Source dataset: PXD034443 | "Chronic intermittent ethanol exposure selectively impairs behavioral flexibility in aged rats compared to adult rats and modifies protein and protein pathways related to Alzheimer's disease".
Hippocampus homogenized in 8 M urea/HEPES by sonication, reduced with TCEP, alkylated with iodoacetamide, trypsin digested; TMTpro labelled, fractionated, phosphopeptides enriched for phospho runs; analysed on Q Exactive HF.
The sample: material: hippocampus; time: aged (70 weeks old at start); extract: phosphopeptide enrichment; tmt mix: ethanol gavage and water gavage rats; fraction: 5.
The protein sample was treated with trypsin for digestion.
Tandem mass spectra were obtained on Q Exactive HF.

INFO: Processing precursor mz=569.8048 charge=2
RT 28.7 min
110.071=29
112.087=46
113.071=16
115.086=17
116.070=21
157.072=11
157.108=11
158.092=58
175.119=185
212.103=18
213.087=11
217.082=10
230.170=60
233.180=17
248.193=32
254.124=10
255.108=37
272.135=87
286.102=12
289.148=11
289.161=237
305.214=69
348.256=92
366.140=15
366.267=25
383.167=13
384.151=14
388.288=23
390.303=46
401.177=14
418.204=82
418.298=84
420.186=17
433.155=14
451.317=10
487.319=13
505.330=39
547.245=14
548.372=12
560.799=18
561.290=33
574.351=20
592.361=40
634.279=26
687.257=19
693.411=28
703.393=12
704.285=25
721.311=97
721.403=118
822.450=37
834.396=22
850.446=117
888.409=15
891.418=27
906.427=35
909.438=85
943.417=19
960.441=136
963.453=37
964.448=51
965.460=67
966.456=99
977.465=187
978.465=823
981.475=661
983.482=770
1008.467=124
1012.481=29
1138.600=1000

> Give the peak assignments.
175.12 (y1 +R) | 289.16 (y2 +N) | 418.20 (y3 +E) | 547.25 (y4 +E) | 634.28 (y5 +S) | 721.31 (y6 +S) | 418.30 (b1 +[TMTpro]-I) | 505.33 (b2 +S) | 592.36 (b3 +S) | 721.40 (b4 +E) | 850.45 (b5 +E) | 157.11 (y1-H2O) | 158.09 (y1-NH3) | 272.14 (y2-NH3) | 401.18 (y3-NH3) | 704.29 (y6-NH3) | 487.32 (b2-H2O) | 574.35 (b3-H2O) | 703.39 (b4-H2O) | 390.30 (a1) | 693.41 (a4) | 822.45 (a5) | 560.80 (parent-H2O++) | 561.29 (parent-NH3++) | 1138.60 (parent) | 433.16 (int. SSEE) | 112.09 (imm(R-NH3)) | 305.21 (intact tag)

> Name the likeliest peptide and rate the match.
[TMTpro]-ISSEENR
Confidence: high
Not ruled out: none found

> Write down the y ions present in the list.
y1, y2, y3, y4, y5 and y6.

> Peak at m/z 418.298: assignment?
For m/z 418.298, the assignment is b1: the first residue (I), charge 1+.